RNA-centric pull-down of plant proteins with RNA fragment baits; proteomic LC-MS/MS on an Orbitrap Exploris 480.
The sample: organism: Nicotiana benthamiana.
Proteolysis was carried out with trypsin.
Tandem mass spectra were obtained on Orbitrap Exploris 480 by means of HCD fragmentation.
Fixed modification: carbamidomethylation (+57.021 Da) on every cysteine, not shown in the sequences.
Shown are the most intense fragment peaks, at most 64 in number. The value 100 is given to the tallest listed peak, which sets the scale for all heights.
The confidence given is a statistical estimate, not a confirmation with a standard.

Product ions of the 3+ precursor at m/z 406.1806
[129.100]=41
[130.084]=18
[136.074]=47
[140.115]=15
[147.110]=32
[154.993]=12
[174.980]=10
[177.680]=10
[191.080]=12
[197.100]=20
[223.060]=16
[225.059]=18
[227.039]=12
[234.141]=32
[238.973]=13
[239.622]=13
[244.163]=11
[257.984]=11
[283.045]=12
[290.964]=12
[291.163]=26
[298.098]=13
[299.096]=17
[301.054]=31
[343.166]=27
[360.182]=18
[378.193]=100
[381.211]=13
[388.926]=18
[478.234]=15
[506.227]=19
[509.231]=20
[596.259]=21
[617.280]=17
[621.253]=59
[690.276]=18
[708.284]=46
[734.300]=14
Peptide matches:
#1 GREYDSMSGSK 0.99
Monoisotopic mass: 1215.5190 Da; Precursor error: +0.8 ppm; Share of listed intensity explained: 65%; Backbone bonds with an ion: 8 of 10; Observed mass: 1215.520 Da
Labelled peaks: y1 at 147.11 | y2 at 234.14 | y3 at 291.16 | y4 at 378.19 | y5 at 509.23 | y6 at 596.26 | b3 at 343.17 | b4 at 506.23 | b5 at 621.25 | b6 at 708.28 | y1-18 at 129.10 | y1-17 at 130.08 | y4-18 at 360.18 | b2-17 at 197.10 | b6-18 at 690.28 | a4 at 478.23 | immonium Y at 136.07